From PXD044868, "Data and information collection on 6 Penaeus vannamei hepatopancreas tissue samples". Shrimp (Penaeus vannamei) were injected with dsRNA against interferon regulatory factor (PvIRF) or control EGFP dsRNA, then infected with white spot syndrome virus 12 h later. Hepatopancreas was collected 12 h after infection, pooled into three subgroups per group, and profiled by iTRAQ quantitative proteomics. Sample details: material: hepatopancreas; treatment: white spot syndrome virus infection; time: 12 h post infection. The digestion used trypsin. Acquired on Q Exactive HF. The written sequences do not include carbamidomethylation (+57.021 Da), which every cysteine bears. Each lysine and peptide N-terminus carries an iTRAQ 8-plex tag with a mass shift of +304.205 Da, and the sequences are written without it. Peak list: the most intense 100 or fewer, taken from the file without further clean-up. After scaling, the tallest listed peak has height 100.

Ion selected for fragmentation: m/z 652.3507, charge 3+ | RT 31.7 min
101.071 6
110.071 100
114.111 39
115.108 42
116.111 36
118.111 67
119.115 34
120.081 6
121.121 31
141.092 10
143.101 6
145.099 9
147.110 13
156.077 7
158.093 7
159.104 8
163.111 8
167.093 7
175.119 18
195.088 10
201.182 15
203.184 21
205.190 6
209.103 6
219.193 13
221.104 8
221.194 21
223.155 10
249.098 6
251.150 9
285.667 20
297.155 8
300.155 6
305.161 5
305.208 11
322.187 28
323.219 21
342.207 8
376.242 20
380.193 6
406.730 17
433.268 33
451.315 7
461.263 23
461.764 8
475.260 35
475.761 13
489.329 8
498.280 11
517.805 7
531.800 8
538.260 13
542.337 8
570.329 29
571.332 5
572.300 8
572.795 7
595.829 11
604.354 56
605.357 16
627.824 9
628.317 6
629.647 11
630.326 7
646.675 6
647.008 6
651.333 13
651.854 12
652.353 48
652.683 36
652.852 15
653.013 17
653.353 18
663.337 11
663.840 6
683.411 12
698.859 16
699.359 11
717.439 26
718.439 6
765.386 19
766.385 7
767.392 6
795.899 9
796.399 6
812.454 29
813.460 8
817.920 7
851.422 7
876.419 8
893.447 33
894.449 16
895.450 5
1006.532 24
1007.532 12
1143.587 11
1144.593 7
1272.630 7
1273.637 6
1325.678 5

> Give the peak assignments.
mz,ion
110.071,imm. H
118.111,reporter ion
652.353,p^3+
115.108,reporter ion
114.111,reporter ion
116.111,reporter ion
652.683,p^3+ isotope
475.260,b5^2+
119.115,reporter ion
893.447,y7
433.268,b1
121.121,reporter ion
812.454,b4
570.329,b2
322.187,y2
1006.532,y8
285.667,b2^2+
765.386,y6
175.119,y1
653.353,p^3+ 3rd isotope
406.730,b4^2+
653.013,p^3+ 2nd isotope
894.449,y7 isotope
475.761,b5^2+ isotope
538.260,y4
1007.532,y8 isotope
683.411,b3
1143.587,y9
595.829,b7^2+
223.155,internal HI-CO
251.150,internal HI
876.419,y7-NH3
813.460,b4 isotope
342.207,b3^2+
531.800,b6^2+
542.337,a2
572.300,y9^2+
1272.630,y10
766.385,y6 isotope
1144.593,y9 isotope
158.093,y1-NH3
647.008,p-NH3^3+ isotope
380.193,internal HIE
1273.637,y10 isotope
646.675,p-NH3^3+
101.071,imm. Q
767.392,y6 2nd isotope
305.161,y2-NH3
571.332,b2 isotope
895.450,y7 2nd isotope

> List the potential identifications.
  QHIEHLQNISEFR: 0.99

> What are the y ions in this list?
y1, y2, y4, y6, y7, y8, y9 and y10.

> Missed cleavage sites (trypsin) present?
No, none.